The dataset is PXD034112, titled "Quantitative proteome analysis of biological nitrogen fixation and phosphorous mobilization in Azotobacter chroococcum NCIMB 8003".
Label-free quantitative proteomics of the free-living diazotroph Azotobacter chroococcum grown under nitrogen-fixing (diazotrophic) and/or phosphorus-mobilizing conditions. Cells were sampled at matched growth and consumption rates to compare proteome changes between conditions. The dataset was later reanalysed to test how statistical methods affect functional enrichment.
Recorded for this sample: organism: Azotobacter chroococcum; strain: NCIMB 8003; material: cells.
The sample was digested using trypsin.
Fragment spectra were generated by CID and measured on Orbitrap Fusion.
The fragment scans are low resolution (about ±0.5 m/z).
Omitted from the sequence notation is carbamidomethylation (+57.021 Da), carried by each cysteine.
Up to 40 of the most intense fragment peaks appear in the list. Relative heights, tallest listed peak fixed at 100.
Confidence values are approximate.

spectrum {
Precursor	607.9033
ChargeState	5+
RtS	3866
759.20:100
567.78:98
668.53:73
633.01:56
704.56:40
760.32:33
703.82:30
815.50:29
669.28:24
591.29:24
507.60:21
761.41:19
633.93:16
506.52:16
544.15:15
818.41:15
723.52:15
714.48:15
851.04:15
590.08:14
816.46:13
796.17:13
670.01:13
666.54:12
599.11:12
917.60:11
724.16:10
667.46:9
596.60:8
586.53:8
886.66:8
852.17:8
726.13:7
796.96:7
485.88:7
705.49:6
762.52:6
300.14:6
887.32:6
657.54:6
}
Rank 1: LGHTFERCDESIALAAMYTANHFPGVK [fairly high]
Mods: only the fixed ones
Mass error: +12.2 ppm
Bond coverage: 6 of 26
Neutral mass: 3034.480 Da
Order not shown by the fragments: L1-I12, M17-Y18, T19-K27
Marked peaks: 485.88 = y9(2+), 633.01 = y11(2+), 668.53 = y12(2+), 703.82 = y13(2+), 507.60 = y14(3+), 796.17 = y15(2+), 723.52 = b12(2+), 759.20 = b13(2+), 506.52 = b13(3+), 815.50 = b14(2+), 544.15 = b14(3+), 851.04 = b15(2+), 886.66 = b16(2+), 567.78 = b15(3+) or y10(2+)